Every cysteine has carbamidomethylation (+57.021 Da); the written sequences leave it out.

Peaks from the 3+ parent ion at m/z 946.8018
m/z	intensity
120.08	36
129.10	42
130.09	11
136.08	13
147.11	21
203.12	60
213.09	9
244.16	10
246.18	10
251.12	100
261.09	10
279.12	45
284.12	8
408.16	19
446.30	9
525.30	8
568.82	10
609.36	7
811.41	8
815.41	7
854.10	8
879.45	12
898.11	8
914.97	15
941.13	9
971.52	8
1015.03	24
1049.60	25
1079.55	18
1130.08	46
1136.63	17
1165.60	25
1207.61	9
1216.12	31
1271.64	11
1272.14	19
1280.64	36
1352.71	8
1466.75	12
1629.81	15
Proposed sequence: FMETATESLAKYNSESPSKQYSLVK (confidence 99%)
Chemical formula: C125H196N30O43S
Neutral mass: 2837.384 Da
Fragment annotation:
120.08  imm(F)
129.10  y1-H2O
130.09  y1-NH3
136.08  imm(Y)
147.11  y1
246.18  y2
251.12  a2
261.09  internal-ME
279.12  b2
408.16  b3
446.30  y4
525.30  y9 2+
568.82  y10 2+
609.36  y5
815.41  y14 2+
854.10  y23 3+
879.45  y15 2+
914.97  y16 2+
941.13  prec-NH3 3+
971.52  y17 2+
1015.03  y18 2+
1049.60  y9
1079.55  y19 2+
1130.08  y20 2+
1136.63  y10
1165.60  y21 2+
1207.61  y22-NH3 2+
1216.12  y22 2+
1271.64  y23-H2O 2+
1272.14  y23-NH3 2+
1280.64  y23 2+
1352.71  y12
1466.75  y13
1629.81  y14

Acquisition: Proteolysis was carried out with trypsin. Measurements were performed with Q Exactive HF-X as the instrument.